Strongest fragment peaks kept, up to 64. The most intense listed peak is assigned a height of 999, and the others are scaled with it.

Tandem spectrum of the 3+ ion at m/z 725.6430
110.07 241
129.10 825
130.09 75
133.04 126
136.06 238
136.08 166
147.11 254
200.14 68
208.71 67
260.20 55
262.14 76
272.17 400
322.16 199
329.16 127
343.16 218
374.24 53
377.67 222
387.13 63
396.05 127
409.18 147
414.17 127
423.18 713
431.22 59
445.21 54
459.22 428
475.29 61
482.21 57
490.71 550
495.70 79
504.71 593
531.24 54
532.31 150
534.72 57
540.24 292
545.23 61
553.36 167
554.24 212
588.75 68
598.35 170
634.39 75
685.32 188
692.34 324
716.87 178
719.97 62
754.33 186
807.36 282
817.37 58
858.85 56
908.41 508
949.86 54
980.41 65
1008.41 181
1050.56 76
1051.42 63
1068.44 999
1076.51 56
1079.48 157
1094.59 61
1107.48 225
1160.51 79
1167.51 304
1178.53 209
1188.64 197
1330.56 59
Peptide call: [+27.9949]-HRHPEC[+57.0215]YVC[+57.0215]TDC[+57.0215]GTNLK (0.80)
Peak labels: 110.07 (Imm-H) | 129.10 (y1-H2O) | 130.09 (y1-NH3) | 133.04 (Imm-C(cam)) | 136.08 (Imm-Y) | 147.11 (y1) | 260.20 (y2) | 322.16 (b2) | 343.16 (b5^2+) | 374.24 (y3) | 387.13 (int PEC[+57.0215]) | 414.17 (b6-H2O^2+) | 423.18 (b6^2+) | 431.22 (a3) | 459.22 (b3) | 475.29 (y4) | 495.70 (b7-H2O^2+) | 504.71 (b7^2+) | 532.31 (y5) | 534.72 (y9^2+) | 545.23 (b8-H2O^2+) | 554.24 (b8^2+) | 685.32 (b5) | 692.34 (y6) | 719.97 (precursor-NH3^3+) | 807.36 (y7) | 858.85 (y14^2+) | 908.41 (y8) | 949.86 (b15-NH3^2+) | 980.41 (a7) | 1008.41 (b7) | 1051.42 (y9-NH3) | 1068.44 (y9) | 1079.48 (a8) | 1107.48 (b8) | 1167.51 (y10) | 1330.56 (y11)

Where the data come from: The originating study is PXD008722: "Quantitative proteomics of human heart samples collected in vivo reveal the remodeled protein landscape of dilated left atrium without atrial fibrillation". The sample derives from Homo sapiens. The sample: material: right atrium biopsy; clinical group: mitral valve regurgitation; fraction: 2. Protein digestion was performed with trypsin. Mass spectrometer Q Exactive, fragmentation HCD.